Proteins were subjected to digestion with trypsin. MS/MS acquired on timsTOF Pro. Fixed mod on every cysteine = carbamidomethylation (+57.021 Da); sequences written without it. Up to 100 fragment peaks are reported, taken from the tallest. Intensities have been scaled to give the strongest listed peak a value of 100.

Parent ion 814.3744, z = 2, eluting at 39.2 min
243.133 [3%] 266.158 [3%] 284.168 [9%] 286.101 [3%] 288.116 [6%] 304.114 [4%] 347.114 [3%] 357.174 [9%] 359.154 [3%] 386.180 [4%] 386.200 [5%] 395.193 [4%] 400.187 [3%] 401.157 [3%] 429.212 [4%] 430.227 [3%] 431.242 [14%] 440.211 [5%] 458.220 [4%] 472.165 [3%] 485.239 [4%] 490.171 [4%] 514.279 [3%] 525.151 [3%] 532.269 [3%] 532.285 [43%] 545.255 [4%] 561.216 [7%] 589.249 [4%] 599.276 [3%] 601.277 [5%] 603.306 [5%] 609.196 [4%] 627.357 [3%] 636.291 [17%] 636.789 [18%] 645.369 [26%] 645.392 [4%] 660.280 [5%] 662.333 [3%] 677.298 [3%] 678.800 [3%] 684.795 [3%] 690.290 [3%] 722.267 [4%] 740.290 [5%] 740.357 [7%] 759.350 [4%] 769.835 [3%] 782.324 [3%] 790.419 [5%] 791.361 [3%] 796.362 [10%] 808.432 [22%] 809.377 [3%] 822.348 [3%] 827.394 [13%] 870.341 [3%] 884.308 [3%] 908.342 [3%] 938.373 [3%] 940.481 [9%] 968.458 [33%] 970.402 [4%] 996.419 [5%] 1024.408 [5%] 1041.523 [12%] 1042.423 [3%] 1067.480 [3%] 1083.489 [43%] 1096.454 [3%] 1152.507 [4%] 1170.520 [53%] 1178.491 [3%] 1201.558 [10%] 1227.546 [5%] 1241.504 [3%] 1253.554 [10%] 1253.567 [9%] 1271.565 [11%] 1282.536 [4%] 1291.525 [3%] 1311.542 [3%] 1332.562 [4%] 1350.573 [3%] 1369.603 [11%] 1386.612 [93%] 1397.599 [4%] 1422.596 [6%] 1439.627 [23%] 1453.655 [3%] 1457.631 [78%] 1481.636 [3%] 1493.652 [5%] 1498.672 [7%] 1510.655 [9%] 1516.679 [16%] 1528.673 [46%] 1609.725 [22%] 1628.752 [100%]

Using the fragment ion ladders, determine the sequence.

Precursor m/z 814.3744, charge 2+, neutral mass 1626.734 Da.

y ions read from the C-terminal end; the starting point is water plus a proton (19.018):
y2 284.168: +265.150 = a mass that would fit H + K
y3 431.242: +147.074 = F
y4 532.285: +101.043 = T
y5 645.369: +113.084 = L/I
y6 808.432: +163.063 = Y
y7 968.458: +160.026 = C(+57.02)
y8 1083.489: +115.031 = D
y9 1170.520: +87.031 = S
y10 1271.565: +101.045 = T
y ion 1457.631: +186.066 = a mass that would fit W, or A + D, or E + G
y ion 1528.673: +71.042 = A
From the end of the y ladder to the whole peptide (MH+): 99.07 = V

b series, read from the N-terminus, beginning at a proton (1.007):
b ion 357.174: +356.167 = a gap, not read here
b ion 458.220: +101.046 = T
b ion 545.255: +87.035 = S
b ion 660.280: +115.025 = D
b ion 1096.454: +436.174 = a gap, not read here
b ion 1481.636: +385.182 = a gap, not read here
Subtracting water and the last b ion from MH+: 128.09 = K

The complement of y 284.168 lies 137.06 from b 1481.636: H

Together the steps give VA[gap 186.066]TSDCYLTFHK, with each open stretch written as its mass. Leu and Ile weigh the same, so both are written L.

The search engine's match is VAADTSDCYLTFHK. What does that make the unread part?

186.066: AD, 186.064 by calculation
The whole peptide comes to 1626.735 Da, against 1626.734 measured.

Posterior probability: 0.99
Explained peaks: 266.158 (y2-H2O), 284.168 (y2), 286.101 (internal DTS-H2O), 288.116 (internal ADT), 304.114 (internal DTS), 357.174 (b4), 359.154 (internal AADT), 386.180 (internal TFH), 430.227 (a5), 431.242 (y3), 440.211 (b5-H2O), 458.220 (b5), 514.279 (y4-H2O), 532.285 (y4), 545.255 (b6), 627.357 (y5-H2O), 636.291 (y10 2+), 636.789 (y10 2+ isotope), 645.369 (y5), 660.280 (b7), 684.795 (y11-H2O 2+), 790.419 (y6-H2O), 808.432 (y6), 968.458 (y7), 1083.489 (y8), 1096.454 (b10), 1152.507 (y9-H2O), 1170.520 (y9), 1253.567 (y10-H2O), 1271.565 (y10), 1386.612 (y11), 1439.627 (y12-H2O), 1457.631 (y12), 1481.636 (b13), 1510.655 (y13-H2O), 1528.673 (y13)